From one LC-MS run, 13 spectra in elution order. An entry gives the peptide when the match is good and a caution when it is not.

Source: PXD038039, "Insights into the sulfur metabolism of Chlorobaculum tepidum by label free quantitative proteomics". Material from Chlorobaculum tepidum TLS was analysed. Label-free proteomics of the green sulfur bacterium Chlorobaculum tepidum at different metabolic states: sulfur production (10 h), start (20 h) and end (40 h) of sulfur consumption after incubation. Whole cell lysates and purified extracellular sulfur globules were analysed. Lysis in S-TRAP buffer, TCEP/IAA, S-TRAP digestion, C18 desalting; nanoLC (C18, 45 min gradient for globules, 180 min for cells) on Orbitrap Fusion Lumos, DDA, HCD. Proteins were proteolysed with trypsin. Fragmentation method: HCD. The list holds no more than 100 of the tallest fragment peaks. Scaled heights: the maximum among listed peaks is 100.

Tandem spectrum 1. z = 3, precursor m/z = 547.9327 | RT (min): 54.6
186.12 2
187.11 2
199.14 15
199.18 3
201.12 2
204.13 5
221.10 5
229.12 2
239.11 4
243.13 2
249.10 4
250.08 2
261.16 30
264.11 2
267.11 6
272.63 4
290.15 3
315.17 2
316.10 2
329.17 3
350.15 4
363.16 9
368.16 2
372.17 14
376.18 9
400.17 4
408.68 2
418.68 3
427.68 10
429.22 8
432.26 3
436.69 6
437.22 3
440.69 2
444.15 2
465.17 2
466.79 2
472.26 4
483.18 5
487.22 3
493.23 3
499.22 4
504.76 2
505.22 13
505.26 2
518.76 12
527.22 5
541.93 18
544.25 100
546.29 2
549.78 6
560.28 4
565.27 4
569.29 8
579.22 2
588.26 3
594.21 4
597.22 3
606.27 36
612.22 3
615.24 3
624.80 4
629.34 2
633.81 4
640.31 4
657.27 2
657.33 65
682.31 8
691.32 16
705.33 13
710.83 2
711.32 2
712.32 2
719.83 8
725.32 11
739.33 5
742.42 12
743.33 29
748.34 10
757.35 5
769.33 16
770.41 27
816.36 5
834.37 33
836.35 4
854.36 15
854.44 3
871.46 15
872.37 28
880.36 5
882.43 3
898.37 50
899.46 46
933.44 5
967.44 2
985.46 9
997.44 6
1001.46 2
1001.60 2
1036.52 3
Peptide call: RTGNDLIEHTEDGGK (0.99)
Fragment assignments: b5 = 544.25, b6 = 657.33, b8 = 899.46, y6 = 606.27, y3 = 261.16, y7 = 743.33, y8 = 872.37, b7 = 770.41, prec-H2O^3+ = 541.93, b12^2+ = 691.32, y8-H2O = 854.36, a8 = 871.46, y7^2+ = 372.17, y5 = 505.22, a7 = 742.42, b9^2+ = 518.76, y7-H2O = 725.32, y8-H2O^2+ = 427.68, b14^2+ = 748.34, y4 = 376.18, y9 = 985.46, y7-H2O^2+ = 363.16, b12-H2O^2+ = 682.31, b13^2+ = 719.83, b4 = 429.22, b10^2+ = 569.29, y10^2+ = 549.78, int(EH) = 267.11, y8^2+ = 436.69, b14-H2O^2+ = 739.33, int(HTED) = 483.18, y2 = 204.13, b5-NH3 = 527.22, int(HT-H2O) = 221.10, b11-H2O^2+ = 624.80, b6-NH3 = 640.31, int(HT) = 239.11, int(EH-H2O) = 249.10, b5^2+ = 272.63, int(EHT-H2O) = 350.15, b11^2+ = 633.81, b10-H2O^2+ = 560.28, y9^2+ = 493.23, y5-H2O = 487.22, b8-NH3 = 882.43, b6^2+ = 329.17, y6-H2O = 588.26, b9 = 1036.52, y2-NH3 = 187.11, b13-NH3^2+ = 711.32, int(DL) = 229.12, y2-H2O = 186.12, int(DL-CO) = 201.12, int(EHT) = 368.16, a6 = 629.34, b5-NH3^2+ = 264.11, b13-H2O^2+ = 710.83, y9-H2O = 967.44, int(IE) = 243.13
Probable second peptide in the scan: VVEGM[Oxidation]QFDR (2+, m/z 548.76): b2 = 199.14, y2 = 290.15, y3 = 437.22, y4 = 565.27, y6 = 769.33, y7 = 898.37, y8 = 997.44

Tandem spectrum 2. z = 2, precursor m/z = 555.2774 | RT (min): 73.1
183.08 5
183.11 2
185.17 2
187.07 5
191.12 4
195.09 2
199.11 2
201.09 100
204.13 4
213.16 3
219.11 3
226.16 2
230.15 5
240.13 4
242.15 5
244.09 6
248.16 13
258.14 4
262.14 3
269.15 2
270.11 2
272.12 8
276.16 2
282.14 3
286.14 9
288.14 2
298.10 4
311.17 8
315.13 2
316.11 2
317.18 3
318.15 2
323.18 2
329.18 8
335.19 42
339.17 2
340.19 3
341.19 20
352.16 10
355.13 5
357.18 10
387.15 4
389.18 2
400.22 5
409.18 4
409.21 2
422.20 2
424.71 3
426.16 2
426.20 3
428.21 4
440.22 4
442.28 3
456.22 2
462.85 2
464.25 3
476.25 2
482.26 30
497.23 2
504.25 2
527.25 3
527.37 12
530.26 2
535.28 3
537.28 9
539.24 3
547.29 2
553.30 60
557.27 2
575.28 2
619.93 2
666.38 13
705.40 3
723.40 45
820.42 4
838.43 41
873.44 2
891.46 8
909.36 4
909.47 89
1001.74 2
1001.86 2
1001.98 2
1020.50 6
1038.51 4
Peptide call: AEADGIAFSTK (0.99)
Fragment assignments: b2 = 201.09, y9 = 909.47, y5 = 553.30, y7 = 723.40, y3 = 335.19, y8 = 838.43, y4 = 482.26, y6 = 666.38, y2 = 248.16, int(ADGI) = 357.18, int(DGI) = 286.14, b3 = 272.12, y9-H2O = 891.46, int(ADG) = 244.09, y10-H2O = 1020.50, int(GIA) = 242.15, int(AD) = 187.07, y2-H2O = 230.15, b2-H2O = 183.08, y10 = 1038.51, int(EAD-H2O) = 298.10, int(AF-CO) = 191.12, y8-H2O = 820.42, b4 = 387.15, y4-H2O = 464.25, y5-H2O = 535.28, int(AF) = 219.11, y7-H2O = 705.40, y3-H2O = 317.18, b6-H2O = 539.24, int(EAD) = 316.11, b5-H2O = 426.16

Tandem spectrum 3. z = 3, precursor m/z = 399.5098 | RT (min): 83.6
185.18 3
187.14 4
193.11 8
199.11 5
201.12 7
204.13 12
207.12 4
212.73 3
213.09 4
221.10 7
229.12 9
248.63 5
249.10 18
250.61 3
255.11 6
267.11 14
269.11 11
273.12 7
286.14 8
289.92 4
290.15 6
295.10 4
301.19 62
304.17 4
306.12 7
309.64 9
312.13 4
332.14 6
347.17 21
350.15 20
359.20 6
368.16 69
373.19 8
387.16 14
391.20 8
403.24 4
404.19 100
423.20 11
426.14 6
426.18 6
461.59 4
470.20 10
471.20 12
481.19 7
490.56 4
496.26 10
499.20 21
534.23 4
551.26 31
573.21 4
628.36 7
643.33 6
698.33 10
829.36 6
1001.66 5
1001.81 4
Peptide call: TEHMFFGGDR (0.99)
Fragment assignments: y4 = 404.19, b3 = 368.16, y5 = 551.26, y3 = 347.17, b4 = 499.20, b3-H2O = 350.15, int(EH-H2O) = 249.10, y4-NH3 = 387.16, int(EH) = 267.11, a4 = 471.20, int(HM) = 269.11, y6 = 698.33, b4-H2O = 481.19, y2-NH3 = 273.12, y7 = 829.36, y2 = 290.15, b2-H2O = 213.09, y5-NH3 = 534.23

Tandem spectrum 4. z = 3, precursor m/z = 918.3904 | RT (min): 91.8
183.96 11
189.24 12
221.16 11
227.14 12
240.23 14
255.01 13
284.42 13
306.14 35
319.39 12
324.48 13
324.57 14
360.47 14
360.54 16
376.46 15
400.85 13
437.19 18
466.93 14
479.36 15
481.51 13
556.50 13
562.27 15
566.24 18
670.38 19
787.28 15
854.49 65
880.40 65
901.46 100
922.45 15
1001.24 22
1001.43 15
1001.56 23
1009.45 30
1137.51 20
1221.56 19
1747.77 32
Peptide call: TGFAEGAGNHPAETEM[Oxidation]QEGFNSWNR (0.60); alternatively anything else (0.40)
Fragment assignments: y7 = 880.40, b3 = 306.14, y15-CH4SO = 1747.77, y8 = 1009.45, y9 = 1137.51, y4 = 562.27

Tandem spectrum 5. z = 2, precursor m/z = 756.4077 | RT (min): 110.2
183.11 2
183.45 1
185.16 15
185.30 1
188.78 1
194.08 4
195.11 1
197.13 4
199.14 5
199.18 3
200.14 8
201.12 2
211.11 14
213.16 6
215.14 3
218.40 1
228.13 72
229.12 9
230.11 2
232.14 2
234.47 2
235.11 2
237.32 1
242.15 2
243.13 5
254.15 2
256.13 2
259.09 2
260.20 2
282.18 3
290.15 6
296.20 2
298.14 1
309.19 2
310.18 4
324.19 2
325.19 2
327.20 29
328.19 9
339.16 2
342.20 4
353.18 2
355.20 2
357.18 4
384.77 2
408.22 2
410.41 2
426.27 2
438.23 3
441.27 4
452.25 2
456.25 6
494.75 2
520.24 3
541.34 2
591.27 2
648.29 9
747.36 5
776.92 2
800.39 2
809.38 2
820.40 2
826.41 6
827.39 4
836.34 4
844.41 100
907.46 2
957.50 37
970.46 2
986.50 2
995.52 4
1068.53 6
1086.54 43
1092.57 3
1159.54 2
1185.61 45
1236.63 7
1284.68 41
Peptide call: VQVVELPVGATEDR (0.99)
Fragment assignments: y8 = 844.41, b2 = 228.13, y11 = 1185.61, y10 = 1086.54, y12 = 1284.68, y9 = 957.50, b3 = 327.20, b2-NH3 = 211.11, y6 = 648.29, int(VE) = 229.12, int(VVE) = 328.19, a2 = 200.14, y2 = 290.15, y10-H2O = 1068.53, y8-H2O = 826.41, int(QVVE) = 456.25, int(EL) = 243.13, int(VV) = 199.14, y7 = 747.36, y8-NH3 = 827.39, int(PV) = 197.13, b3-NH3 = 310.18, int(VEL) = 342.20, int(VVEL) = 441.27, int(EL-CO) = 215.14, y4 = 520.24, b4 = 426.27, int(PVG) = 254.15, b3-H2O = 309.19, y5 = 591.27, int(VE-CO) = 201.12, int(VEL-H2O) = 324.19, int(GAT) = 230.11, int(PVGA) = 325.19

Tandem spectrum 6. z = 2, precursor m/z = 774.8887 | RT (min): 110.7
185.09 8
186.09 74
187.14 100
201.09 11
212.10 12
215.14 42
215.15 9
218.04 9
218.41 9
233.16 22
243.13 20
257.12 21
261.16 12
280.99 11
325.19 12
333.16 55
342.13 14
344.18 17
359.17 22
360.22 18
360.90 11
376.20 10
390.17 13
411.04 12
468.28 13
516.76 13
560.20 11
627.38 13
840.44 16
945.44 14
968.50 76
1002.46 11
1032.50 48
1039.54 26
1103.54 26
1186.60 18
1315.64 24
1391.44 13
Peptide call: GQFLAPEDM[Oxidation]ALAAAK (0.90)
Fragment assignments: y10-CH4SO = 968.50, b2 = 186.09, b3 = 333.16, y10 = 1032.50, y11-CH4SO = 1039.54, y11 = 1103.54, y4 = 360.22, int(PED) = 342.13, y7-CH4SO = 627.38, y10^2+ = 516.76, int(PEDM[Oxidation]A) = 560.20

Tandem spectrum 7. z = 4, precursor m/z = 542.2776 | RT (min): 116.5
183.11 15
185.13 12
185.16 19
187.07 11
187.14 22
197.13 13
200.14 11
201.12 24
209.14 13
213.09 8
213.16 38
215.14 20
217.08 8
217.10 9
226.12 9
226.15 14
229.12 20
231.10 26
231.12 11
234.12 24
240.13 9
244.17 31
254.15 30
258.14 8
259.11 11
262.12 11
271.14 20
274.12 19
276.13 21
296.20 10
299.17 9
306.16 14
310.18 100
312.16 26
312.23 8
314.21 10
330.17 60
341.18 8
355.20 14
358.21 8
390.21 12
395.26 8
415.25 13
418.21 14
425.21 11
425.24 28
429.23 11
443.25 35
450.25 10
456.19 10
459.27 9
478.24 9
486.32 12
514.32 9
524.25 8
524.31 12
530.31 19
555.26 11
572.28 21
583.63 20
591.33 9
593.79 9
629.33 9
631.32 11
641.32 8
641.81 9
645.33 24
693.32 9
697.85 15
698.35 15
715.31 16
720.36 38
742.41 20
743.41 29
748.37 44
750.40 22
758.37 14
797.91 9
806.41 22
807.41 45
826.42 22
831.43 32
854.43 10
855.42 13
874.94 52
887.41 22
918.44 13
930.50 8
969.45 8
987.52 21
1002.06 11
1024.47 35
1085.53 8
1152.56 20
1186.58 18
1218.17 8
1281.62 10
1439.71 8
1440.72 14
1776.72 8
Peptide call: VGNFPGVTIEKHEGYLDYK (0.99)
Fragment assignments: y2 = 310.18, y15^2+ = 874.94, y12^2+ = 748.37, y8 = 1024.47, int(VTIE) = 443.25, int(PGV) = 254.15, y7 = 887.41, y14^2+ = 826.42, b6 = 572.28, b3 = 271.14, y9 = 1152.56, y15^3+ = 583.63, y11^2+ isotope = 698.35, y11^2+ = 697.85, b4 = 418.21, y6 = 758.37, int(PGVT) = 355.20, a4 = 390.21, b6-NH3 = 555.26, y3 = 425.21, int(VTI-H2O) = 296.20, y10 = 1281.62, int(VTI) = 314.21, int(GVT-H2O) = 240.13, y13^2+ = 797.91, int(GVT) = 258.14, y10^2+ = 641.32, int(EKHE) = 524.25

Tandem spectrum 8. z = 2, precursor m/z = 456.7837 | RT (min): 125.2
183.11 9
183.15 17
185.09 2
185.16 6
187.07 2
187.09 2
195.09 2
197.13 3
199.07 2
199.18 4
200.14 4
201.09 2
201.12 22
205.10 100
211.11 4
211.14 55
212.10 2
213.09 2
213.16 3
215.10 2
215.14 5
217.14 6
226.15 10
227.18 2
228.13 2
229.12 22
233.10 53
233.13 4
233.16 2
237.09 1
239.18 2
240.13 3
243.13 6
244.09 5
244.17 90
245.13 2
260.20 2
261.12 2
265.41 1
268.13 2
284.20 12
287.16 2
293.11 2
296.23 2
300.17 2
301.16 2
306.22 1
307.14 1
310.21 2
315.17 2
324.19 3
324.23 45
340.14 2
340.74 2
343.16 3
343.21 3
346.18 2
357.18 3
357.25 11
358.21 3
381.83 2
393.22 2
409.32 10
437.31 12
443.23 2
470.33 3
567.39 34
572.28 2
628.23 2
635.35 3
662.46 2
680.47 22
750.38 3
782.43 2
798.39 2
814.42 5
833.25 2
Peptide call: TMLPLIPK (0.99)
Fragment assignments: a2 = 205.10, y2 = 244.17, int(LP) = 211.14, b2 = 233.10, int(LPL) = 324.23, y5 = 567.39, y6 = 680.47, int(LP-CO) = 183.15, y5^2+ = 284.20, int(LPLI) = 437.31, y3 = 357.25, y2-H2O = 226.15, int(ML-CO) = 217.14, int(LI-CO) = 199.18, y4 = 470.33, b3 = 346.18, y6^2+ = 340.74, int(LI) = 227.18, b4 = 443.23, int(ML) = 245.13

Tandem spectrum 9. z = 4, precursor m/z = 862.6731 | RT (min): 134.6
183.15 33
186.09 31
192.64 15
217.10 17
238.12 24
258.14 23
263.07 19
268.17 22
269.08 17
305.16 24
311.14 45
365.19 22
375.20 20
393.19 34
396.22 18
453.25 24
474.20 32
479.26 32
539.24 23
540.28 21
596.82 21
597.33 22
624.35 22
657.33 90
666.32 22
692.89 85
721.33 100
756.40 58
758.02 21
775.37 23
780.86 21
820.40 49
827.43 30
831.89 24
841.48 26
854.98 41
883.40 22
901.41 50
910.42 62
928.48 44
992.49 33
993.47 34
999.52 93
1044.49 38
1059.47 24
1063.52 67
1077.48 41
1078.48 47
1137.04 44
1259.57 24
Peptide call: TPGHPEYGHTPGVETTTGPLGQGIATAVGM[Oxidation]AAAER (0.90)
Fragment assignments: y7 = 721.33, y11-CH4SO = 999.52, y7-CH4SO = 657.33, y11 = 1063.52, b18^2+ = 910.42, y8-CH4SO = 756.40, b18-H2O^2+ = 901.41, y8 = 820.40, b10 isotope = 1078.48, y10-CH4SO = 928.48, b10 = 1077.48, b4 = 393.19, y10 = 992.49, int(PLGQG) = 453.25, b3-H2O = 238.12, b10-H2O = 1059.47, b10^2+ = 539.24, a4 = 365.19, int(GPL) = 268.17, b23^3+ = 758.02, b15^2+ = 780.86, y3 = 375.20, int(PLGQ) = 396.22

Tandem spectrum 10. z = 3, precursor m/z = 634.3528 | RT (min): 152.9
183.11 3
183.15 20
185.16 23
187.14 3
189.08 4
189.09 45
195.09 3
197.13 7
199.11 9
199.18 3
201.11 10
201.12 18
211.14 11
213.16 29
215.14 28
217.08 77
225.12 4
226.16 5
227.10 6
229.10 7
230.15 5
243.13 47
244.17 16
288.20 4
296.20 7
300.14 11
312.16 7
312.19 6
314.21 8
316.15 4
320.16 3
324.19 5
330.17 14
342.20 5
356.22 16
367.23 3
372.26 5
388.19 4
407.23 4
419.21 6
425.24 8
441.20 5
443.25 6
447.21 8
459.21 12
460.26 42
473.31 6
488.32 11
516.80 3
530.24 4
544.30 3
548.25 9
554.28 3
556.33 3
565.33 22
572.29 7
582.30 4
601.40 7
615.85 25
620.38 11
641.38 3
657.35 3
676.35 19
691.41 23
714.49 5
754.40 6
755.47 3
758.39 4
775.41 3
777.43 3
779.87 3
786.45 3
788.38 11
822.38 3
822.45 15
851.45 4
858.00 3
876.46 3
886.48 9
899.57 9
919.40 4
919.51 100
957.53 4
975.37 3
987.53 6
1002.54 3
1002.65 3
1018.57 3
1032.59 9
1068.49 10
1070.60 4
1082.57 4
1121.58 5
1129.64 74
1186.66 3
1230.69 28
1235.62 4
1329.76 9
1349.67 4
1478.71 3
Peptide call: SEIELVTPLPMAFTKPK (0.99)
Fragment assignments: y8 = 919.51, b2 = 217.08, y10 = 1129.64, int(EI) = 243.13, a2 = 189.09, y8^2+ = 460.26, int(LV) = 213.16, y11 = 1230.69, int(EI-CO) = 215.14, y11^2+ = 615.85, int(LV-CO) = 185.16, y6 = 691.41, y10^2+ = 565.33, int(PL-CO) = 183.15, int(PMAFTK) = 676.35, int(VT) = 201.12, y2 = 244.17, int(IEL) = 356.22, y7 = 822.45, b3 = 330.17, b4 = 459.21, y5 = 620.38, int(PMA) = 300.14, int(PL) = 211.14, int(PM-CO) = 201.11, int(TP) = 199.11, y9 = 1032.59, int(PMAFT) = 548.25, y12 = 1329.76, int(PMAF) = 447.21, int(LVT) = 314.21, int(PM) = 229.10, b3-H2O = 312.16, int(LVT-H2O) = 296.20, b5 = 572.29, int(ELVT) = 443.25, b7-H2O = 754.40, int(TPL) = 312.19, y4 = 473.31, int(ELV) = 342.20, y2-H2O = 226.16, int(ELV-H2O) = 324.19, int(TK) = 230.15, b4-H2O = 441.20, y3 = 372.26, int(EI-H2O) = 225.12, b8-H2O = 851.45, y9^2+ = 516.80, b5-H2O = 554.28, int(AFT) = 320.16, y14-H2O^2+ = 777.43, int(PLPMAF) = 657.35, y14^2+ = 786.45, a5 = 544.30, int(VT-H2O) = 183.11

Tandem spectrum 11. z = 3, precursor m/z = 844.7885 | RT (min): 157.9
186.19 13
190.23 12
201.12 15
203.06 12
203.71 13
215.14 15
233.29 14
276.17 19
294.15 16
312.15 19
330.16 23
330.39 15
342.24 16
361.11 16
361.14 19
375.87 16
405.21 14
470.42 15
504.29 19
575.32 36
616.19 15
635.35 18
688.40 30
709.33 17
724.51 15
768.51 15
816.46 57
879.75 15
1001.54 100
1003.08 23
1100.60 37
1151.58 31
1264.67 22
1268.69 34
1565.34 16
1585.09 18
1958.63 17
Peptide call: ISEILPHDVM[Oxidation]LPAVGQGALGIETR (0.90)
Fragment assignments: y10 = 1001.54, y8 = 816.46, y11 = 1100.60, y5 = 575.32, y13 = 1268.69, b10 = 1151.58, y6 = 688.40, b3 = 330.16, b11 = 1264.67, y2 = 276.17, b3-H2O = 312.15, int(PHDVM[Oxidation]L) = 709.33, b2 = 201.12, y3 = 405.21

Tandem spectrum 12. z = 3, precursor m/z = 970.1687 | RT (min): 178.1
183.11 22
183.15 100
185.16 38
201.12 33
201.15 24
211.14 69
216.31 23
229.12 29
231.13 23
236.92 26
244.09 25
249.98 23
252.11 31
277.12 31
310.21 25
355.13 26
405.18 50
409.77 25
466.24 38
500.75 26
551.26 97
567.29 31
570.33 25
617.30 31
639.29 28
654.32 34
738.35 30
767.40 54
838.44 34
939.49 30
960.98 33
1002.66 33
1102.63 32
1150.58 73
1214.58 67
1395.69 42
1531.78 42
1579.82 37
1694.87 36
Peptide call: ASGM[Oxidation]TVAPLVSGLINGPLGAM[Oxidation]TALSTGFSR (0.60); alternatively anything else (0.40)
Fragment assignments: y12-CH4SO = 1150.58, y12 = 1214.58, y7 = 767.40, y16-CH4SO = 1531.78, y4 = 466.24, y8 = 838.44, y6 = 654.32, y5 = 567.29, y9 = 939.49

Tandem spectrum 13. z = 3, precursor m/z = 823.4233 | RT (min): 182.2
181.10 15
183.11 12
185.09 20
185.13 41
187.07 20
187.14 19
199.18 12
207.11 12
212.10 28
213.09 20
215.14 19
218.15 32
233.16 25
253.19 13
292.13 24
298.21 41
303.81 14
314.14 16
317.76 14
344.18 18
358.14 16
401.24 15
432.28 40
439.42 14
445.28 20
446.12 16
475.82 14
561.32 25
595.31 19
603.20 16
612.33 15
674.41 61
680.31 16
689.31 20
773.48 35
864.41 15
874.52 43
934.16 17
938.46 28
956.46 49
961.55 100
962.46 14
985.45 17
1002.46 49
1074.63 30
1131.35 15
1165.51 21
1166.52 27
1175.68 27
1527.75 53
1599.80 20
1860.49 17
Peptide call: GEM[Oxidation]GPDKLSAYQTLSTVLETLAK (0.99)
Fragment assignments: y9 = 961.55, y6 = 674.41, b10 = 1002.46, y8 = 874.52, y4 = 432.28, y7 = 773.48, y2 = 218.15, y10 = 1074.63, b10-CH4SO = 938.46, y11 = 1175.68, b11 isotope = 1166.52, y5 = 561.32, b11 = 1165.51, b2 = 187.07, b13-NH3^2+ = 689.31, int(LET) = 344.18, b6 = 603.20, int(PDKLSA) = 612.33, int(LSTV) = 401.24